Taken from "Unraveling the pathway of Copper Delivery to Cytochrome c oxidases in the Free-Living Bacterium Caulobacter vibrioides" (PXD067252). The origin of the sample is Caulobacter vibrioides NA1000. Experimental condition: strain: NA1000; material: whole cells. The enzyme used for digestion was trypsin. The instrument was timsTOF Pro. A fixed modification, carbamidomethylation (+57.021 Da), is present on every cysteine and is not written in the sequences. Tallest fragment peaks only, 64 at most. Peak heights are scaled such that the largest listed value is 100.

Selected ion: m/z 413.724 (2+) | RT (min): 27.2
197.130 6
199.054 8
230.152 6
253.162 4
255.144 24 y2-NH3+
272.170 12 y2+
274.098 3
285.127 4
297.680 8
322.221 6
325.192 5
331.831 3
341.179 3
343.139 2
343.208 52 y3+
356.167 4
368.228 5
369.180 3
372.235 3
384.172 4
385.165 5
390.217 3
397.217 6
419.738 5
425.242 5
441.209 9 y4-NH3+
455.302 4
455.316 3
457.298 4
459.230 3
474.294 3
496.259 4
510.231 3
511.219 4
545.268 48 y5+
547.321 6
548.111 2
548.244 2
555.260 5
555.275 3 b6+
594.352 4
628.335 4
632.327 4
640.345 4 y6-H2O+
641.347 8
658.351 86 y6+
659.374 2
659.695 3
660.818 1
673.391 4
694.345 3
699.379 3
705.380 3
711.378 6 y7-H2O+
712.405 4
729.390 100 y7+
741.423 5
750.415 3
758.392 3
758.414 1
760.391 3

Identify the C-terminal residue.
Arginine (R).

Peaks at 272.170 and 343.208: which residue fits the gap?
Gap of 71.038 observed, consistent with residue mass 71.037 for alanine (A).

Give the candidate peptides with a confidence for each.
PALSDAPR (99%)

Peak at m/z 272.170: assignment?
The peak at m/z 272.170 is the ion y2+, which here means the last 2 residues (PR), charge 1+.

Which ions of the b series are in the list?
b6.

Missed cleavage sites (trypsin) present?
No, none.

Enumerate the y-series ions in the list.
y2, y3, y5, y6 and y7.